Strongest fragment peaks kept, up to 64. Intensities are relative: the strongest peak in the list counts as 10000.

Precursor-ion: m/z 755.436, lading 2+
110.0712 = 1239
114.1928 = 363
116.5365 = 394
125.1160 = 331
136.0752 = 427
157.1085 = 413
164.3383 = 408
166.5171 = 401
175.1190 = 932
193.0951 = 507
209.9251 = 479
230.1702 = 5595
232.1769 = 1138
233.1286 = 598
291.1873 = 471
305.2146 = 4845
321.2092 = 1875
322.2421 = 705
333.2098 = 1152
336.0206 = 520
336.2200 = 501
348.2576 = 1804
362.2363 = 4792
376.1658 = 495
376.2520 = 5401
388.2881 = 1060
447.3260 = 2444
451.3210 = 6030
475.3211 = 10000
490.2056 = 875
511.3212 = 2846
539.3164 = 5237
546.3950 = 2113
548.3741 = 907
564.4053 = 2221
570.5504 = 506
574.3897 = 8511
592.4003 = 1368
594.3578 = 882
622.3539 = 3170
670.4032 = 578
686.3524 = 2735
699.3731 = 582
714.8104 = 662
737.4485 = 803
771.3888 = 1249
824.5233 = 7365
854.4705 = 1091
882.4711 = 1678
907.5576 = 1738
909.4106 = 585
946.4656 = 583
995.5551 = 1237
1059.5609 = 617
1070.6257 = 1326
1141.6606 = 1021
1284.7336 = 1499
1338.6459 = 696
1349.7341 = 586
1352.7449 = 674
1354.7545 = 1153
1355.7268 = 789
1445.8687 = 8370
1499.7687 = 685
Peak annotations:
  451.3210 y1
  564.4053 y2
  824.5233 y4
  376.2520 b1
  539.3164 b2
  686.3524 b3
  946.4656 b5
  1059.5609 b6
  546.3950 y2-H2O
  907.5576 y5-CH4SO
  1070.6257 y6-CH4SO
  622.3539 b3-CH4SO
  882.4711 b5-CH4SO
  995.5551 b6-CH4SO
  348.2576 a1
  511.3212 a2
  136.0752 Y immonium
  305.2146 intact tag
Putative IDs: {"(+304.21)-AYM(+15.99)PYIK(+304.21)": 0.95}
Calculated monoisotopic mass: 1508.8558 Da | Backbone bonds with an ion: 5 of 6 | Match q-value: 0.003 | Species: Mus musculus | Measured neutral mass: 1508.857 Da | Stretches of unproven order: P4-Y5

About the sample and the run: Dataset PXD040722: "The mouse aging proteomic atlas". The specimen is from Mus musculus. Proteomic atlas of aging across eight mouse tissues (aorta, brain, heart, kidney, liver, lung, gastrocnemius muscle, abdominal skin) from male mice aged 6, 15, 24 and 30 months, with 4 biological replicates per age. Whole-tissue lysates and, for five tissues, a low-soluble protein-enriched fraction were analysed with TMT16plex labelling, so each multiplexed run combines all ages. The sample: strain: C57BL/6J; genotype: wild type; mixed in run: ages 6, 15, 24 and 30 months. Digestion: trypsin. Measurements were performed with Orbitrap Fusion Lumos as the instrument.